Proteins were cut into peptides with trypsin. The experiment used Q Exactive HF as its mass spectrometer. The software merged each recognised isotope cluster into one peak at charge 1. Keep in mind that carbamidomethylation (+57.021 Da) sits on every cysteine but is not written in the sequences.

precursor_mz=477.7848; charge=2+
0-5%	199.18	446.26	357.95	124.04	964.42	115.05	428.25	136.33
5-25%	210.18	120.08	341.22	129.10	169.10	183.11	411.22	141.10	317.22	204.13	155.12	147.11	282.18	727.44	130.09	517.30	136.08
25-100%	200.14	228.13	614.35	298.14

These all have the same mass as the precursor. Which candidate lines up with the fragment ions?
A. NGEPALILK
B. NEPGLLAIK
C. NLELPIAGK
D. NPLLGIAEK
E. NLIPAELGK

Best fit: E

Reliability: 0.99
Peaks accounted for: {"147.11": "y1", "204.13": "y2", "317.22": "y3", "446.26": "y4", "517.30": "y5", "614.35": "y6", "727.44": "y7", "228.13": "b2", "341.22": "b3", "129.10": "y1-H2O", "130.09": "y1-NH3", "428.25": "y4-H2O", "200.14": "a2", "141.10": "internal PA-CO", "169.10": "internal PA", "282.18": "internal IPA", "298.14": "internal PAE", "411.22": "internal IPAE"}